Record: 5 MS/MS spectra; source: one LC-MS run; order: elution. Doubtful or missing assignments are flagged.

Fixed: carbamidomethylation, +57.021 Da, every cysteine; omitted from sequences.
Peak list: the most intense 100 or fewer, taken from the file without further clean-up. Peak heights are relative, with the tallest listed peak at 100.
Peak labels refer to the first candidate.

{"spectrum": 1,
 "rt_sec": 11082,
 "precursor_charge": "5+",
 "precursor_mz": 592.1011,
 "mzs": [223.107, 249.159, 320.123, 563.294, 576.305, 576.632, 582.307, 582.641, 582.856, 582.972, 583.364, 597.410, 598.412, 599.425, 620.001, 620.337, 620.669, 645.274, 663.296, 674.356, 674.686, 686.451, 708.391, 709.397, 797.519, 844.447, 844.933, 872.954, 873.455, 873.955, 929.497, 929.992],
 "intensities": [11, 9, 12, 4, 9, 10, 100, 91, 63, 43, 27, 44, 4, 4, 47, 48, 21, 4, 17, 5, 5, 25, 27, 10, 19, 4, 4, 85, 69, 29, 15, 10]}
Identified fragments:
320.12: N[+0.9840]GF internal
563.29: y(15)+++
582.31: y(16)+++
582.64: y(16)+++ 13C
582.97: y(16)+++ 13C2
599.43: y(5)+
620.00: y(17)+++
620.34: y(17)+++ 13C
620.67: y(17)+++ 13C2
663.30: b(6)+
674.36: y(18)+++
674.69: y(18)+++ 13C
686.45: y(6)+
844.45: y(15)++
872.95: y(16)++
873.46: y(16)++ 13C
873.96: y(16)++ 13C2
929.50: y(17)++
929.99: y(17)++ 13C
Assignment: LTN[+0.9840]GFEVSSYIGGEGHNLQEHSVVLIR (prob. 90%)
Mods: deamidation on N3
Formula: C130H202N36O43
Monoisotopic mass: 2955.4726 Da
Bond coverage: 7 of 26

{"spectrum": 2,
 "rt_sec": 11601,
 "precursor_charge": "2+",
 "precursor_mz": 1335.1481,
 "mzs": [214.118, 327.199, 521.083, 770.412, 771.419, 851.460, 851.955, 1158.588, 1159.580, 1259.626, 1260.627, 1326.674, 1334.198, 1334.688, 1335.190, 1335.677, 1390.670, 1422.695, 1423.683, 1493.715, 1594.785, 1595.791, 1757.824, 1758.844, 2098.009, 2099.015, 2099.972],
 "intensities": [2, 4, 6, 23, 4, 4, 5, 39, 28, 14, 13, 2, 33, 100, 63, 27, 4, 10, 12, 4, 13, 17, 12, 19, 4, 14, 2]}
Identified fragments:
214.12: b(2)+
327.20: b(3)+
770.41: y(7)+
771.42: y(7)+ 13C
1158.59: y(10)+
1259.63: y(11)+
1260.63: y(11)+ 13C
1390.67: b(12)-H2O+
1422.70: y(12)+
1493.72: y(13)+
1594.79: y(14)+
1595.79: y(14)+ 13C
1757.82: y(15)+
2098.01: y(18)+
2099.02: y(18)+ 13C
Assignment: NVLENPGWYTAYTPYQPEIAQGR with an M+2 precursor (prob. 90%)
Mods: none
Formula: C122H175N31O37
Monoisotopic mass: 2666.2765 Da
Bond coverage: 10 of 22
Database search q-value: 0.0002

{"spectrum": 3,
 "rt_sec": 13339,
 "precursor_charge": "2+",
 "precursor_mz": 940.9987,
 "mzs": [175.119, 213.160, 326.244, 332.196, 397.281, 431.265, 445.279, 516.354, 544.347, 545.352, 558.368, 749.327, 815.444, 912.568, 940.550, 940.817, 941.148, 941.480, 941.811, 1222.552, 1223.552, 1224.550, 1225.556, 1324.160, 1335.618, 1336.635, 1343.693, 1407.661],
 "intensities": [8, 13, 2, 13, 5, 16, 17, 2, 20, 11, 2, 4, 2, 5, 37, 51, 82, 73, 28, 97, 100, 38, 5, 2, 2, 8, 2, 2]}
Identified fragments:
175.12: y(1)+
213.16: b(2)+
326.24: b(3)+
332.20: IFA internal
445.28: LIFA internal
516.35: a(5)+
544.35: b(5)+
545.35: b(5)+ 13C
749.33: y(6)+
1222.55: y(11)+
1223.55: y(11)+ 13C
1224.55: y(11)+ 13C2
1225.56: y(11)+ 13C3
Assignment: VLIFALPGAFTPTCSER with an M+2 precursor (prob. 85%)
Mods: only the fixed ones
Formula: C86H135N21O24S
Monoisotopic mass: 1877.9710 Da
Bond coverage: 6 of 16
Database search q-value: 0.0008

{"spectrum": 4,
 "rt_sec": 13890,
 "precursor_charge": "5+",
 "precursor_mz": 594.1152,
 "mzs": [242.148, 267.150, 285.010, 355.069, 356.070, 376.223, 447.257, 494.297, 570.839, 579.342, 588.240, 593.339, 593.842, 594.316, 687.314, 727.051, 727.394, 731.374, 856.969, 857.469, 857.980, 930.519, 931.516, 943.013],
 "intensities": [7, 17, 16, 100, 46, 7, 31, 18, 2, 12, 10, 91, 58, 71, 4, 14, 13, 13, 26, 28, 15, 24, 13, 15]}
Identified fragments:
242.15: b(3)+
447.26: y(5)+
588.24: b(6)+
687.31: b(7)+
727.05: y(22)+++
856.97: y(18)++
857.47: y(18)++ 13C
930.52: y(10)+
931.52: y(10)+ 13C
943.01: y(20)++
Assignment: ALGACDVVFFATPHGVAHALAGELLAAGTK with an M+2 precursor (prob. 90%)
Mods: only the fixed ones
Formula: C134H210N36O38S
Monoisotopic mass: 2963.5327 Da
Bond coverage: 8 of 29
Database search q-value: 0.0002

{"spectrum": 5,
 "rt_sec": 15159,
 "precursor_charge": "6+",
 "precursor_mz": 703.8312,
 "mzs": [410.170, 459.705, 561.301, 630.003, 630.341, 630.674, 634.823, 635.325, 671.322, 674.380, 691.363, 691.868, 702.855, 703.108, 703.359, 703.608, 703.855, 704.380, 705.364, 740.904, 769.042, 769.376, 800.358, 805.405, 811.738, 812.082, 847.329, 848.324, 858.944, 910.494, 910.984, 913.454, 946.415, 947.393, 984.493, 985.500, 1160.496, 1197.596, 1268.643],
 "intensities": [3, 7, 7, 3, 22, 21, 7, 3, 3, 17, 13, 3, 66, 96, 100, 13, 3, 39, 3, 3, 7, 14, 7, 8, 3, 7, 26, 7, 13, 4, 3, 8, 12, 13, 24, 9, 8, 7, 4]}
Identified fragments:
634.82: y(12)++
635.33: y(12)++ 13C
671.32: y(6)+
691.36: y(13)++
691.87: y(13)++ 13C
740.90: y(14)++
800.36: y(7)+
805.41: y(15)++
847.33: b(7)+
913.45: y(8)+
946.42: b(8)+
984.49: y(9)+
985.50: y(9)+ 13C
1160.50: b(10)+
1197.60: y(11)+
1268.64: y(12)+
Assignment: GDFHDQFVVDMIQGGAGTSTNMNANEVIANVALEAMGHQK with an M+1 precursor (prob. 80%)

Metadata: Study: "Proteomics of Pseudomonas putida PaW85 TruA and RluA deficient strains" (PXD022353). Origin (species): Pseudomonas putida KT2440. Conditions of this sample: strain: PaW85 (KT2440 isogenic); material: whole cells; genotype: rluA deletion; medium: M9 glucose + casamino acids; time: mid-log phase. Protein digestion was performed with trypsin. Instrument: LTQ Orbitrap XL.